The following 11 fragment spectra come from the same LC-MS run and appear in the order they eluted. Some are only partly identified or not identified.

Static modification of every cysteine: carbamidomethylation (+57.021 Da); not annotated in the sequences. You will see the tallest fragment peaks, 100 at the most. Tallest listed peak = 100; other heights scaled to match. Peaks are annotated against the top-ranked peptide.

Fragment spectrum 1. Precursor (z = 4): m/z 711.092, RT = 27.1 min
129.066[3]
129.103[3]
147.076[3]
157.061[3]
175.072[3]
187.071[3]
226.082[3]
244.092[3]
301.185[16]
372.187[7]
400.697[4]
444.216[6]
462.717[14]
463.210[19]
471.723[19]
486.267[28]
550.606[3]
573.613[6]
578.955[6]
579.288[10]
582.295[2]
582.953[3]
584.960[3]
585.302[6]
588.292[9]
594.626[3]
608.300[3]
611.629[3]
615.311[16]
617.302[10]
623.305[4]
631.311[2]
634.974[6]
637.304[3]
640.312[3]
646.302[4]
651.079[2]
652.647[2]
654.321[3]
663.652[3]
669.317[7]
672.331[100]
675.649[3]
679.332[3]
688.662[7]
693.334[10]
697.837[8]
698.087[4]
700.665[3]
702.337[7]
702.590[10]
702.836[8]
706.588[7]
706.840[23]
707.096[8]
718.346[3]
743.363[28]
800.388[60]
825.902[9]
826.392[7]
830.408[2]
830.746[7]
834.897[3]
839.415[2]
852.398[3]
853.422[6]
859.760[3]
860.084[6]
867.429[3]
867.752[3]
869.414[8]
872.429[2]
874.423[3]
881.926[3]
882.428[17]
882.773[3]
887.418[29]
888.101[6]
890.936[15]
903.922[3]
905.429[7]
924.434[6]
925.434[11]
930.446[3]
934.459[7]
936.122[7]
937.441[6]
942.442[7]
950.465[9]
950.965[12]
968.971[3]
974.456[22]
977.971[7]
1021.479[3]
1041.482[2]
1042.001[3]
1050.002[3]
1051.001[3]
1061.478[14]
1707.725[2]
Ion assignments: 301.185 (y3) | 486.267 (y5) | 615.311 (y6) | 672.331 (y7) | 743.363 (y8) | 372.187 (y8^2) | 800.388 (y9) | 400.697 (y9^2) | 887.418 (y10) | 444.216 (y10^2) | 974.456 (y11) | 1061.478 (y12) | 950.465 (y21^2) | 942.442 (b8) | 471.723 (b8^2) | 890.936 (b17^2) | 934.459 (b18^2) | 623.305 (b18^3) | 977.971 (b19^2) | 1021.479 (b20^2) | 1050.002 (b21^2) | 129.103 (y1-H2O) | 654.321 (y7-H2O) | 869.414 (y10-H2O) | 226.082 (b2-NH3) | 924.434 (b8-H2O) | 462.717 (b8-H2O^2) | 463.210 (b8-NH3^2) | 881.926 (b17-H2O^2) | 882.428 (b17-NH3^2) | 925.434 (b18-H2O^2) | 968.971 (b19-H2O^2) | 1041.482 (b21-NH3^2) | 706.588 (prec-H2O^4) | 706.840 (prec-NH3^4) | 129.066 (int(GA)) | 147.076 (int(SS-CO)) | 157.061 (int(SS-H2O)) | 175.072 (int(SS)) | 187.071 (int(GE)) | 244.092 (int(GEG)) | 707.096 (prec-NH3^4 13C) | 950.965 (y21^2 13C)
Ranking:
1. QNDGQRKDPSKNQGGGLSSSGAGEGQGPK (confidence 0.90)
Observed mass: 2840.339 Da
Order taken from the database: Q1-D8, P9-L17, G25-Q26, G27-K29

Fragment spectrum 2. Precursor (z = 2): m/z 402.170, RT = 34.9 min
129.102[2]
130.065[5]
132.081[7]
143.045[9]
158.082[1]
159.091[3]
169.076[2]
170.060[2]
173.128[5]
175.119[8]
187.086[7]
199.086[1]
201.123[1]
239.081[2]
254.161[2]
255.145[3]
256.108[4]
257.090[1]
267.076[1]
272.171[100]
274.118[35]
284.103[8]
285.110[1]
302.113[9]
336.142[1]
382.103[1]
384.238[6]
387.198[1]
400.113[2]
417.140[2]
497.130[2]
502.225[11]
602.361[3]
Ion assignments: 175.119 (y1) | 272.171 (y2) | 387.198 (y3) | 502.225 (y4) | 302.113 (b2) | 417.140 (b3) | 254.161 (y2-H2O) | 255.145 (y2-NH3) | 336.142 (y5-NH3^2) | 284.103 (b2-H2O) | 274.118 (a2) | 159.091 (imm. W)
Ranking:
1. DWDDPR (confidence 0.85)
2. something unlisted (confidence 0.15)
Observed mass: 802.325 Da
Order taken from the database: D1-W2

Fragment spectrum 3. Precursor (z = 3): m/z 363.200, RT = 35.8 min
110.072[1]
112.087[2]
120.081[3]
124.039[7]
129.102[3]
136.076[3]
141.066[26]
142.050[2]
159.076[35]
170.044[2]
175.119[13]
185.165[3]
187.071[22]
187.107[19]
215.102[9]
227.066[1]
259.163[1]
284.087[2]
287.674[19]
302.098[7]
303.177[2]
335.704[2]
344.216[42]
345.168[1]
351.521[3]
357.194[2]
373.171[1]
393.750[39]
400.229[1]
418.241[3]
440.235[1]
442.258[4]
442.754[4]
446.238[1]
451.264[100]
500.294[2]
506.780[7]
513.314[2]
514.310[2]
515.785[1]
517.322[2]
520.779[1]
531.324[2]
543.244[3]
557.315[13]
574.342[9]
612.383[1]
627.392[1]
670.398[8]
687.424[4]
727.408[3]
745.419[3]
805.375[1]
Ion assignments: 175.119 (y1) | 517.322 (y4) | 259.163 (y4^2) | 574.342 (y5) | 287.674 (y5^2) | 687.424 (y6) | 344.216 (y6^2) | 393.750 (y7^2) | 451.264 (y8^2) | 515.785 (y9^2) | 187.071 (b2) | 302.098 (b3) | 500.294 (y4-NH3) | 557.315 (y5-NH3) | 670.398 (y6-NH3) | 335.704 (y6-NH3^2) | 442.258 (y8-H2O^2) | 442.754 (y8-NH3^2) | 506.780 (y9-H2O^2) | 284.087 (b3-H2O) | 159.076 (a2) | 357.194 (prec-H2O^3) | 187.107 (int(SV)) | 215.102 (int(DV)) | 400.229 (int(GSVR)) | 112.087 (imm. R-NH3)
Ranking:
1. GEDVLGSVRR (confidence 0.99)
Observed mass: 1086.578 Da
Order taken from the database: S7-R9

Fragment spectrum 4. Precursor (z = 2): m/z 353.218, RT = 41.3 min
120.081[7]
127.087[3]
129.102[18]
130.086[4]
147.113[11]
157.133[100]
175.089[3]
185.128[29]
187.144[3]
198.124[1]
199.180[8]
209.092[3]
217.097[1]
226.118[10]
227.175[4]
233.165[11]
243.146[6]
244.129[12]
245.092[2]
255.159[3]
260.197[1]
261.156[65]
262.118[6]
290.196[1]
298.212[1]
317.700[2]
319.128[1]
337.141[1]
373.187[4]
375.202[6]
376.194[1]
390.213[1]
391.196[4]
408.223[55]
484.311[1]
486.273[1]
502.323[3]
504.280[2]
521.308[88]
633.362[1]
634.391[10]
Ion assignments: 147.113 (y1) | 261.156 (y2) | 408.223 (y3) | 521.308 (y4) | 634.391 (y5) | 317.700 (y5^2) | 185.128 (b2) | 298.212 (b3) | 129.102 (y1-H2O) | 130.086 (y1-NH3) | 243.146 (y2-H2O) | 244.129 (y2-NH3) | 390.213 (y3-H2O) | 391.196 (y3-NH3) | 504.280 (y4-NH3) | 157.133 (a2) | 199.180 (int(LI-CO)) | 227.175 (int(LI)) | 262.118 (int(FN)) | 375.202 (int(IFN)) | 120.081 (imm. F)
Ranking:
1. ALIFNK (confidence 0.99)
Observed mass: 704.421 Da
Order taken from the database: none

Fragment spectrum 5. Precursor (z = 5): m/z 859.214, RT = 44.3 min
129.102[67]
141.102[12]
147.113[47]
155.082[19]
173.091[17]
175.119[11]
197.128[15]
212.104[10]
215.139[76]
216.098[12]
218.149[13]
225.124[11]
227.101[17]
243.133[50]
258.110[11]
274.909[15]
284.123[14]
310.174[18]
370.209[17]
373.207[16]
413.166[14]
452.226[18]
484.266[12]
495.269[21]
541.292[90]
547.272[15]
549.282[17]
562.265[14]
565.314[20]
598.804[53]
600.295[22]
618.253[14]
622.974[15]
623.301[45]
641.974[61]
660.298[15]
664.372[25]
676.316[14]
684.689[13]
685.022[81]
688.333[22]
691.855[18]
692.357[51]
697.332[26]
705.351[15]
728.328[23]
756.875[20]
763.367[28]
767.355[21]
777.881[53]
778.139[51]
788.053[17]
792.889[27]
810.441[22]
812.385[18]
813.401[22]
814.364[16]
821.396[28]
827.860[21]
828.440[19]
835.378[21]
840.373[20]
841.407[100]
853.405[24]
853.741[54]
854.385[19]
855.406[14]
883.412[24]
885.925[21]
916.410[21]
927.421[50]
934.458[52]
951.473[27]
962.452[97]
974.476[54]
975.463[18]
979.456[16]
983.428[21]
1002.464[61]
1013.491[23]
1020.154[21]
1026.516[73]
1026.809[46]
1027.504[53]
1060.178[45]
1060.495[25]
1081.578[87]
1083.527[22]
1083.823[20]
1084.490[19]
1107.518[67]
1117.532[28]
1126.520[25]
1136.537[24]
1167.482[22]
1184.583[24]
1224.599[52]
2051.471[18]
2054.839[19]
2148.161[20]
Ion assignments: 175.119 (y1) | 1081.578 (y8) | 541.292 (y8^2) | 598.804 (y9^2) | 691.855 (y11^2) | 962.452 (y16^2) | 641.974 (y16^3) | 883.412 (y23^3) | 1002.464 (y27^3) | 243.133 (b2) | 828.440 (b7) | 1184.583 (b23^2) | 841.407 (b25^3) | 812.385 (y13-NH3^2) | 225.124 (b2-H2O) | 810.441 (b7-H2O) | 1026.516 (b9-NH3) | 549.282 (b10-NH3^2) | 756.875 (b15-NH3^2) | 813.401 (b16-H2O^2) | 1126.520 (b22-NH3^2) | 215.139 (a2) | 855.406 (prec-H2O^5) | 284.123 (int(GPE)) | 413.166 (int(GPEE)) | 692.357 (y11^2 13C)
Ranking:
1. ELSEKQLSQATAAATNHTTDNGVGPEEESVDPNQYYKIR via the M+1 peak (confidence 0.80)
2. something unlisted (confidence 0.20)
Observed mass: 4291.034 Da (M+1 peak)

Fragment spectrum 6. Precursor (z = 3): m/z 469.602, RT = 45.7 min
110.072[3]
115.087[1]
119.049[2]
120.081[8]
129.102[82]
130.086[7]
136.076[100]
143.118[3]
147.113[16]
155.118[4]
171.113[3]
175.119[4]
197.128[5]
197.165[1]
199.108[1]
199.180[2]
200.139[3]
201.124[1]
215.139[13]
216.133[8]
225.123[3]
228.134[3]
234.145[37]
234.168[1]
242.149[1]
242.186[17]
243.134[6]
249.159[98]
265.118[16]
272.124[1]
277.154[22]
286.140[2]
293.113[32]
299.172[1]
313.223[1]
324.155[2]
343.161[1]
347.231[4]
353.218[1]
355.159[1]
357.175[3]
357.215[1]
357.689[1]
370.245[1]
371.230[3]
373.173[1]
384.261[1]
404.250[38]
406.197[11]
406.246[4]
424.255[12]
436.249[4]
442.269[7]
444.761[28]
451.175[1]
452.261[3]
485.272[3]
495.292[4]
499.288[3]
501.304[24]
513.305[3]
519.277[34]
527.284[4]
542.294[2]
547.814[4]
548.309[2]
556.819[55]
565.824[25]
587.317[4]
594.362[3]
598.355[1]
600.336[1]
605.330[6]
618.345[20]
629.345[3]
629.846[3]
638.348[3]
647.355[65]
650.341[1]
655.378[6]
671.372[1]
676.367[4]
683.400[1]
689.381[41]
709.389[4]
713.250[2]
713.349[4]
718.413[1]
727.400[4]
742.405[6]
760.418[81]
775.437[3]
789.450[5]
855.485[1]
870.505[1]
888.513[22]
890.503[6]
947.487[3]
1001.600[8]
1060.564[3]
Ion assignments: 147.113 (y1) | 234.145 (y2) | 347.231 (y3) | 404.250 (y4) | 618.345 (y6) | 689.381 (y7) | 760.418 (y8) | 1001.600 (y10) | 501.304 (y10^2) | 565.824 (y11^2) | 647.355 (y12^2) | 277.154 (b2) | 406.197 (b3) | 519.277 (b4) | 718.413 (b6) | 789.450 (b7) | 888.513 (b8) | 444.761 (b8^2) | 1060.564 (b10) | 129.102 (y1-H2O) | 130.086 (y1-NH3) | 216.133 (y2-H2O) | 600.336 (y6-H2O) | 671.372 (y7-H2O) | 742.405 (y8-H2O) | 556.819 (y11-H2O^2) | 638.348 (y12-H2O^2) | 870.505 (b8-H2O) | 436.249 (b8-NH3^2) | 249.159 (a2) | 143.118 (int(AV-CO)) | 171.113 (int(AV)) | 200.139 (int(KA)) | 201.124 (int(LS)) | 215.139 (int(EL-CO)) | 225.123 (int(EL-H2O)) | 242.149 (int(AAV)) | 242.186 (int(LK)) | 243.134 (int(EL)) | 265.118 (int(YE-CO)) | 272.124 (int(VDG)) | 286.140 (int(AVD)) | 293.113 (int(YE)) | 313.223 (int(LKA)) | 343.161 (int(AVDG)) | 353.218 (int(ELK-H2O)) | 357.175 (int(AAVD)) | 370.245 (int(KAAV)) | 371.230 (int(ELK)) | 373.173 (int(DGLS)) | 384.261 (int(LKAA)) | 136.076 (imm. Y)
Ranking:
1. LYELKAAVDGLSK (confidence 0.99)
Observed mass: 1405.784 Da
Order taken from the database: none

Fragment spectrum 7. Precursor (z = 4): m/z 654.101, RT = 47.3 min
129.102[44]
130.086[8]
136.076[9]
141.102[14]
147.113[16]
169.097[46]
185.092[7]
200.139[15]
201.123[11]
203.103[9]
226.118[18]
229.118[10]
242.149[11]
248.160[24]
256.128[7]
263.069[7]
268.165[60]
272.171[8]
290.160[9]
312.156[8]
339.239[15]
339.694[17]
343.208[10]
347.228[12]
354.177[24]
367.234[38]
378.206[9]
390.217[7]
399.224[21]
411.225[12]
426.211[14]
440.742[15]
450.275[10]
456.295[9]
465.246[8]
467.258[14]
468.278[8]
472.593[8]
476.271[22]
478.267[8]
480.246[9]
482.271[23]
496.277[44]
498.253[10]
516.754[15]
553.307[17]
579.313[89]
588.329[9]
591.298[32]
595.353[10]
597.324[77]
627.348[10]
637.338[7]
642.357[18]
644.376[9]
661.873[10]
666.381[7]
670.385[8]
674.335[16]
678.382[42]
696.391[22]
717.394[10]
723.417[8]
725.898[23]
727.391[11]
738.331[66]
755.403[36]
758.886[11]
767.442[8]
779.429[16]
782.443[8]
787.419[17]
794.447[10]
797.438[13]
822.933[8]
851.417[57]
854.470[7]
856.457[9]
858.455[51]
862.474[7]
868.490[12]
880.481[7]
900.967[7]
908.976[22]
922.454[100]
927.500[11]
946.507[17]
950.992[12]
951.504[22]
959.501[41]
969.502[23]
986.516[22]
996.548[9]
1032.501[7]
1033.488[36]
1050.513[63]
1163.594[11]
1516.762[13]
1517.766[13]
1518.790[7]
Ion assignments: 147.113 (y1) | 248.160 (y2) | 347.228 (y3) | 476.271 (y4) | 591.298 (y5) | 738.331 (y6) | 851.417 (y7) | 426.211 (y7^2) | 922.454 (y8) | 1050.513 (y9) | 1163.594 (y10) | 1516.762 (y13) | 758.886 (y13^2) | 822.933 (y14^2) | 858.455 (y15^2) | 908.976 (y16^2) | 959.501 (y17^2) | 169.097 (b2) | 268.165 (b3) | 367.234 (b4) | 496.277 (b5) | 597.324 (b6) | 696.391 (b7) | 797.438 (b8) | 661.873 (b13^2) | 725.898 (b14^2) | 782.443 (b15^2) | 129.102 (y1-H2O) | 130.086 (y1-NH3) | 674.335 (y6-CH4SO) | 787.419 (y7-CH4SO) | 986.516 (y9-CH4SO) | 1032.501 (y9-H2O) | 1033.488 (y9-NH3) | 516.754 (y9-H2O^2) | 927.500 (y17-CH4SO^2) | 950.992 (y17-NH3^2) | 478.267 (b5-H2O) | 579.313 (b6-H2O) | 678.382 (b7-H2O) | 779.429 (b8-H2O) | 880.481 (b9-H2O) | 141.102 (a2) | 339.239 (a4) | 468.278 (a5) | 185.092 (int(TT-H2O)) | 200.139 (int(AK)) | 201.123 (int(TV)) | 203.103 (int(TT)) | 226.118 (int(PQ)) | 229.118 (int(VE)) | 242.149 (int(QI)) | 263.069 (int(M(+15.99)D)) | 354.177 (int(PQQ)) | 399.224 (int(AVVE)) | 467.258 (int(PQQI)) | 482.271 (int(KPQQ)) | 1517.766 (y13 13C)
Ranking:
1. PAVVETVTTAKPQQIQALM(+15.99)DEVTK (confidence 0.99)
Observed mass: 2612.375 Da
Order taken from the database: P1-A2, P12-Q13

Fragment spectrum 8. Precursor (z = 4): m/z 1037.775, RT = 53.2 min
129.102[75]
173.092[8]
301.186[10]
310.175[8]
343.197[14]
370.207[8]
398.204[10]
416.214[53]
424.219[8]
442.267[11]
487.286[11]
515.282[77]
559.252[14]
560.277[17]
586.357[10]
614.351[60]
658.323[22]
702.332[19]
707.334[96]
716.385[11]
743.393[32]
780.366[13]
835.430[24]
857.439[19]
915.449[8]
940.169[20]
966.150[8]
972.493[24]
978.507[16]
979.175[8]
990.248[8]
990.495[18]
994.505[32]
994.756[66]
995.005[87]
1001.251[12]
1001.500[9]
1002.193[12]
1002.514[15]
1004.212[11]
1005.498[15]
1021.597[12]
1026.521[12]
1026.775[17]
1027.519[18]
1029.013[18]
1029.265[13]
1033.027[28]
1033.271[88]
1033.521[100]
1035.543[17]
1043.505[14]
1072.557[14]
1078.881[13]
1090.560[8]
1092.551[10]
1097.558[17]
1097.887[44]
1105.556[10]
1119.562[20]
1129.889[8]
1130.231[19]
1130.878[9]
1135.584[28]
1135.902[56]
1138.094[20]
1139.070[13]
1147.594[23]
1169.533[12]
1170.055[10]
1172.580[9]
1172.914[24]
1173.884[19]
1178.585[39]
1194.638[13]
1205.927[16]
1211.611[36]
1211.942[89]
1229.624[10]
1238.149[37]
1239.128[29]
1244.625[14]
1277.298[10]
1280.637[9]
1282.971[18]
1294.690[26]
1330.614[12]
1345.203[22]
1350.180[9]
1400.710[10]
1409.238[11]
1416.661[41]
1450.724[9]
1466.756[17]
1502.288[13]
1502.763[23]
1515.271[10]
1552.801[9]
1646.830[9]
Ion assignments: 310.175 (y2) | 424.219 (y3) | 707.334 (y6) | 835.430 (y7) | 972.493 (y8) | 1119.562 (y9) | 560.277 (y9^2) | 716.385 (y12^2) | 1072.557 (y18^2) | 1138.094 (y19^2) | 1194.638 (y20^2) | 1238.149 (y21^2) | 1294.690 (y22^2) | 1345.203 (y23^2) | 1409.238 (y24^2) | 1466.756 (y25^2) | 1502.288 (y26^2) | 1552.801 (y27^2) | 1035.543 (y27^3) | 1097.558 (y29^3) | 1135.584 (y30^3) | 1178.585 (y31^3) | 1211.611 (y32^3) | 1244.625 (y33^3) | 1282.971 (y34^3) | 994.505 (y35^4) | 173.092 (b2) | 301.186 (b3) | 416.214 (b4) | 515.282 (b5) | 614.351 (b6) | 743.393 (b7) | 857.439 (b8) | 1043.505 (b10) | 1330.614 (b13) | 780.366 (b15^2) | 1450.724 (b27^2) | 1147.594 (b31^3) | 129.102 (y1-H2O) | 1400.710 (y24-NH3^2) | 398.204 (b4-H2O) | 487.286 (a5) | 586.357 (a6) | 1033.027 (prec-H2O^4) | 1033.271 (prec-NH3^4) | 343.197 (int(KDV)) | 442.267 (int(KDVV)) | 994.756 (y35^4 13C) | 995.005 (y35^4 13C2) | 1033.521 (prec-NH3^4 13C) | 1097.887 (y29^3 13C) | 1211.942 (y32^3 13C)
Ranking:
1. TAKDVVENGETADQTLSLMEQLRGEALKFHKPGENYK via the M+1 peak (confidence 0.90)
Observed mass: 4147.071 Da (M+1 peak)
Order taken from the database: T1-A2, G9-E10, E20-E25, A26-L27, P32-E34, Y36-K37

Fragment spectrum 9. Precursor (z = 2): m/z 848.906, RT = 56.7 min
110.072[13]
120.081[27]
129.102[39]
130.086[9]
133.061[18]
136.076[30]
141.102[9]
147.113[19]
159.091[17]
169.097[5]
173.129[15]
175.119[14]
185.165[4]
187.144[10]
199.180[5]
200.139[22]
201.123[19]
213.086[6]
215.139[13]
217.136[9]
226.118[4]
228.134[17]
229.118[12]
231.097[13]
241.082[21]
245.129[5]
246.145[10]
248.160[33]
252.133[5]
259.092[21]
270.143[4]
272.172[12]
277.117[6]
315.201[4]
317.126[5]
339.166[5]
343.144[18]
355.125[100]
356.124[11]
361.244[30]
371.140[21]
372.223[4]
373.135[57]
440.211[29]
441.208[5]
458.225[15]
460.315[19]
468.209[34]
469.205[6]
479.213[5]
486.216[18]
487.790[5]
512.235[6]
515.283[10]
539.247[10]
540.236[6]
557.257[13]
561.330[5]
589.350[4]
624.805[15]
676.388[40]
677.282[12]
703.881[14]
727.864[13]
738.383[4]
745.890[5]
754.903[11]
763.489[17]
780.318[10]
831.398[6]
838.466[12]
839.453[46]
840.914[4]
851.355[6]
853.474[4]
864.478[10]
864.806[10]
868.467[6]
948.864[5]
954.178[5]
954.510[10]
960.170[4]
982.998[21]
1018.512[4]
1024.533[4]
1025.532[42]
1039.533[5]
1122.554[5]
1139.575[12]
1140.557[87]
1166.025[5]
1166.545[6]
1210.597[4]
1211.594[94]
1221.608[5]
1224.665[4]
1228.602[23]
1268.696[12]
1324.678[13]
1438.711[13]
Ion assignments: 147.113 (y1) | 248.160 (y2) | 361.244 (y3) | 460.315 (y4) | 589.350 (y5) | 676.388 (y6) | 839.453 (y7) | 1025.532 (y8) | 1140.557 (y9) | 1211.594 (y10) | 1324.678 (y11) | 1438.711 (y12) | 259.092 (b2) | 373.135 (b3) | 486.216 (b4) | 557.257 (b5) | 129.102 (y1-H2O) | 130.086 (y1-NH3) | 1122.554 (y9-H2O) | 241.082 (b2-H2O) | 355.125 (b3-H2O) | 468.209 (b4-H2O) | 539.247 (b5-H2O) | 540.236 (b5-NH3) | 231.097 (a2) | 458.225 (a4) | 187.144 (int(IT-CO)) | 200.139 (int(NL-CO)) | 201.123 (int(Q(+0.98)V-CO)) | 215.139 (int(IT)) | 228.134 (int(NL)) | 229.118 (int(Q(+0.98)V)) | 479.213 (int(YSQ(+0.98)V)) | 136.076 (imm. Y) | 159.091 (imm. W)
Ranking:
1. EENLADWYSQ(+0.98)VITK (confidence 0.99)
Observed mass: 1695.797 Da
Order taken from the database: none

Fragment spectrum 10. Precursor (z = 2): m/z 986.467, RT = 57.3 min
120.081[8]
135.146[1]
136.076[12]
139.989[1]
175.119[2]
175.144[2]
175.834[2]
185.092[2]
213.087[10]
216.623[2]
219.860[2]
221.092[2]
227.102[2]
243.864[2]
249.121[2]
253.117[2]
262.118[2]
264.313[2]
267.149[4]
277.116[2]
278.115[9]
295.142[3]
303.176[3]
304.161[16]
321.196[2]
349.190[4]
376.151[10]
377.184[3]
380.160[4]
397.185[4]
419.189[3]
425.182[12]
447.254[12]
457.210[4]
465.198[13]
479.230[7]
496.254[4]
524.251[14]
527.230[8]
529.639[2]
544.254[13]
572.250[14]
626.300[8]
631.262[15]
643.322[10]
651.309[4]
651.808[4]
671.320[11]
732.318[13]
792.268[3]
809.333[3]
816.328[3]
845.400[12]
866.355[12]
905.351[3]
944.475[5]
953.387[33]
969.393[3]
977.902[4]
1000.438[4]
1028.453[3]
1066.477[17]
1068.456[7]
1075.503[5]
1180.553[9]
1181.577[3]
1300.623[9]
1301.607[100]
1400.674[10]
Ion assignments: 175.119 (y1) | 304.161 (y2) | 419.189 (y3) | 631.262 (y5) | 732.318 (y6) | 845.400 (y7) | 944.475 (y8) | 1075.503 (y9) | 1301.607 (y11) | 651.309 (y11^2) | 1400.674 (y12) | 295.142 (b2) | 572.250 (b5) | 671.320 (b6) | 1028.453 (b9) | 267.149 (a2) | 544.254 (a5) | 643.322 (a6) | 185.092 (int(PD-CO)) | 213.087 (int(PD)) | 221.092 (int(GY)) | 227.102 (int(PE)) | 262.118 (int(FGG)) | 278.115 (int(GGY)) | 377.184 (int(GGYV)) | 425.182 (int(FGGY)) | 457.210 (int(VPEM)) | 120.081 (imm. F) | 136.076 (imm. Y) | 651.808 (y11^2 13C)
Ranking:
1. FFGGYVPEMVLTPDDQ(+0.98)R (confidence 0.99)
Observed mass: 1970.919 Da
Order taken from the database: G3-Y5, P7-E8, P13-D14

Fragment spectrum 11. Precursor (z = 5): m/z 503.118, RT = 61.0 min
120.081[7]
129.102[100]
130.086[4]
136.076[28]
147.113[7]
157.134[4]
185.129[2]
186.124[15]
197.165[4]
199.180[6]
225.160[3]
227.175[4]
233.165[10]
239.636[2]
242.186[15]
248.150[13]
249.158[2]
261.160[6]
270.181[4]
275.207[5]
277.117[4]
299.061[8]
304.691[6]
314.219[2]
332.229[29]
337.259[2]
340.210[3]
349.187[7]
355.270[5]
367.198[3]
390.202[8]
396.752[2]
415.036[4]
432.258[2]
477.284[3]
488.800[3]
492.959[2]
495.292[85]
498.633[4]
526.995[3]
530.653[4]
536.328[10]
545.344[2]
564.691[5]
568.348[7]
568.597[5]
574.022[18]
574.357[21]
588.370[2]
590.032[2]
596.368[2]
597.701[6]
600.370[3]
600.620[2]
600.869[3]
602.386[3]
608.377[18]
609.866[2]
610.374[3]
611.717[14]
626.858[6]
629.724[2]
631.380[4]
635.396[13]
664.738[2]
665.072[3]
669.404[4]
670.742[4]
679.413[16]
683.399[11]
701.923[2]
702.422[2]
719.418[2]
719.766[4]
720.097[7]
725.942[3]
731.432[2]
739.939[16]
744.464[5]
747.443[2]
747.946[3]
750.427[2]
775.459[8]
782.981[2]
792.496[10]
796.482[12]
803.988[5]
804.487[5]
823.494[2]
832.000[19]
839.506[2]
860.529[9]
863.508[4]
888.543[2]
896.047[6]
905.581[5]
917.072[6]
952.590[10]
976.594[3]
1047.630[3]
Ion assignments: 147.113 (y1) | 275.207 (y2) | 332.229 (y3) | 495.292 (y4) | 248.150 (y4^2) | 608.377 (y5) | 304.691 (y5^2) | 679.413 (y6) | 340.210 (y6^2) | 792.496 (y7) | 396.752 (y7^2) | 905.581 (y8) | 590.032 (y15^3) | 670.742 (y17^3) | 719.766 (y18^3) | 432.258 (y18^5) | 242.186 (b2) | 355.270 (b3) | 631.380 (b5) | 744.464 (b6) | 747.443 (b12^2) | 498.633 (b12^3) | 803.988 (b13^2) | 536.328 (b13^3) | 860.529 (b14^2) | 574.022 (b14^3) | 917.072 (b15^2) | 611.717 (b15^3) | 952.590 (b16^2) | 635.396 (b16^3) | 129.102 (y1-H2O) | 130.086 (y1-NH3) | 314.219 (y3-H2O) | 477.284 (y4-H2O) | 239.636 (y4-NH3^2) | 225.160 (b2-NH3) | 337.259 (b3-H2O) | 157.134 (int(LA-CO)) | 185.129 (int(LA)) | 186.124 (int(GK)) | 199.180 (int(IL-CO)) | 227.175 (int(IL)) | 233.165 (int(LF-CO)) | 261.160 (int(LF)) | 277.117 (int(FE)) | 349.187 (int(YGK)) | 390.202 (int(LFE)) | 120.081 (imm. F) | 136.076 (imm. Y) | 574.357 (b14^3 13C) | 720.097 (y18^3 13C) | 747.946 (b12^2 13C) | 804.487 (b13^2 13C)
Ranking:
1. LKLFEILKKDHQLLLAIYGKK (confidence 0.90)
Observed mass: 2510.554 Da
Order taken from the database: L1-K2, L7-Q12

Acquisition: The sample is from Homo sapiens. The protein sample was treated with trypsin for digestion. Ion dissociation was performed by HCD.